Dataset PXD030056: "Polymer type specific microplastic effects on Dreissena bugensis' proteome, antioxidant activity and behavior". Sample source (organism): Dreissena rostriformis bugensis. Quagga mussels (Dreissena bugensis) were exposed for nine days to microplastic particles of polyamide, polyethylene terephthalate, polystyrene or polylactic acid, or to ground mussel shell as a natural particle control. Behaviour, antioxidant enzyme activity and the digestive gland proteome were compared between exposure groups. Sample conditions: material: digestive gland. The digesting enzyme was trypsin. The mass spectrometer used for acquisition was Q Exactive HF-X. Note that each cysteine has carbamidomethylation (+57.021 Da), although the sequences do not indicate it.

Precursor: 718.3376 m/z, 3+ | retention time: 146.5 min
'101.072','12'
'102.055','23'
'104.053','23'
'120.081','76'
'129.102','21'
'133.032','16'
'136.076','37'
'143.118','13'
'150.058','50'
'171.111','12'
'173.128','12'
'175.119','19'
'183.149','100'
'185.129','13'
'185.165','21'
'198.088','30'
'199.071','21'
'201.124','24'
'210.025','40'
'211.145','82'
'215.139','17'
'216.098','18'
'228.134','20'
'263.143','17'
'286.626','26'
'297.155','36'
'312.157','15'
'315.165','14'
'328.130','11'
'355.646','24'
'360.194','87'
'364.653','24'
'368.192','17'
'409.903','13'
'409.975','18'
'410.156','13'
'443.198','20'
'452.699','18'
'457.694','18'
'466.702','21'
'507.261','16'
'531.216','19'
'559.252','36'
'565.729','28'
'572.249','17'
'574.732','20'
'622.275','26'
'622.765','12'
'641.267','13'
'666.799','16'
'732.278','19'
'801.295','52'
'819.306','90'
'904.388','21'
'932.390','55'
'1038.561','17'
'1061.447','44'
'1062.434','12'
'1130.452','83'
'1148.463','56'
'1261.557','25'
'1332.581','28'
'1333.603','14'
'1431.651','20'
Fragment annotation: y1 +M = 150.058; y2 +I = 263.143; y3 +P = 360.194; y4 +F = 507.261; b4 = 443.198; b5 +E = 572.249; b5++ = 286.626; b6 +C = 732.278; b7 +S = 819.306; b7++ = 410.156; b8 +I = 932.390; b8++ = 466.702; b9 +E = 1061.447; b9++ = 531.216; b10 +S = 1148.463; b10++ = 574.732; b11 +I = 1261.557; b12 +A = 1332.581; b12++ = 666.799; b13 +V = 1431.651; b7-H2O = 801.295; b8-H2O++ = 457.694; b10-H2O = 1130.452; b10-H2O++ = 565.729; b11-H2O++ = 622.275; b11-NH3++ = 622.765; int(AV-CO) = 143.118; int(AV) = 171.111; int(SI-CO) = 173.128; int(PI-CO) = 183.149; int(IA) = 185.129; int(QS-H2O) = 198.088; int(SI) = 201.124; int(PI) = 211.145; int(QS) = 216.098; int(VQ) = 228.134; int(VQS-H2O) = 297.155; int(VQS) = 315.165; Imm-Q = 101.072; Imm-E = 102.055; Imm-M = 104.053; Imm-F = 120.081
Candidates, best first:
- RGNDECSIESIAVQSFPIM (near certain)
Molecular formula: C90H145N25O32S2; Calculated mass: 2151.9929 Da; Bond coverage: 14 of 18; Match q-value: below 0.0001; From protein: Dipeptidyl peptidase 1 (DPMN_120443, A0A9D4JS42); Residues the ladder does not order: R1-D4, Q14-S15